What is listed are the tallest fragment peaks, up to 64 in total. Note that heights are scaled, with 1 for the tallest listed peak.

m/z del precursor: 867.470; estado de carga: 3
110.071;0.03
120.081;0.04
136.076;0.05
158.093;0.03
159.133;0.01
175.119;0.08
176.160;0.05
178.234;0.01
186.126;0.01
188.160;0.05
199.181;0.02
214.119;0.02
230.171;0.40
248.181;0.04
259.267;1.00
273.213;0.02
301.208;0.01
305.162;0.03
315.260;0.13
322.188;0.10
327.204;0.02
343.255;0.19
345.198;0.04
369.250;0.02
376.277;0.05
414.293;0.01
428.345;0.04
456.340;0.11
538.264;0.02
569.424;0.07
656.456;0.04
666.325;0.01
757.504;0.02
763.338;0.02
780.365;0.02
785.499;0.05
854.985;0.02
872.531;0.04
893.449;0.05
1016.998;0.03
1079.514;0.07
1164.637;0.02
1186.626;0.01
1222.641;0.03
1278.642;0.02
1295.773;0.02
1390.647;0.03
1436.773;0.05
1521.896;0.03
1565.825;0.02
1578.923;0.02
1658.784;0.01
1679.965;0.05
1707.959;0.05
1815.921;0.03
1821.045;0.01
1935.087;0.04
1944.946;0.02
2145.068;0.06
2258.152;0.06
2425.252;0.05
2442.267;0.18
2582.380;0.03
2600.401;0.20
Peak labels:
- 175.12: y1 +R
- 322.19: y2 +F
- 538.26: y4 +SE
- 666.33: y5 +Q
- 780.37: y6 +N
- 893.45: y7 +I
- 1079.51: y9 +GE
- 1436.77: y10 +K[TMT6plex]
- 1565.83: y11 +E
- 1815.92: y13 +SY
- 1944.95: y14 +E
- 2145.07: y16 +LS
- 2258.15: y17 +I
- 343.26: b1 +[TMT6plex]-L
- 456.34: b2 +I
- 569.42: b3 +L
- 656.46: b4 +S
- 785.50: b5 +E
- 872.53: b6 +S
- 1164.64: b8 +YE
- 1521.90: b9 +K[TMT6plex]
- 1578.92: b10 +G
- 1707.96: b11 +E
- 1821.05: b12 +I
- 1935.09: b13 +N
- 158.09: y1-NH3
- 305.16: y2-NH3
- 763.34: y6-NH3
- 315.26: a1
- 428.35: a2
- 757.50: a5
- 1679.97: a11
- 2600.40: p
- 120.08: imm F
- 136.08: imm Y
- 230.17: cleaved tag
First choice: [TMT6plex]-LILSESYEK[TMT6plex]GEINQSEFR
How sure: firm, 99%
Matched intensity: 55%; Order not fixed by the main ion series: S15-E16

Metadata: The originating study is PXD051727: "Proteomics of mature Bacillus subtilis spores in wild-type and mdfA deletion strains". In terms of species, the sample is from Bacillus subtilis PY79. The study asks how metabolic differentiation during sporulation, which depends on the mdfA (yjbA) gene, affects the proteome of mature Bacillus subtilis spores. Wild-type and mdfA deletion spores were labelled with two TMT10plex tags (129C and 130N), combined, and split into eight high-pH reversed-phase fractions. Sample conditions: strain: PY79; material: mature spores; extract: high pH reversed-phase peptide fraction; fraction: 4. Digestion of the proteins employed trypsin. What were the spectra measured on? Orbitrap Fusion.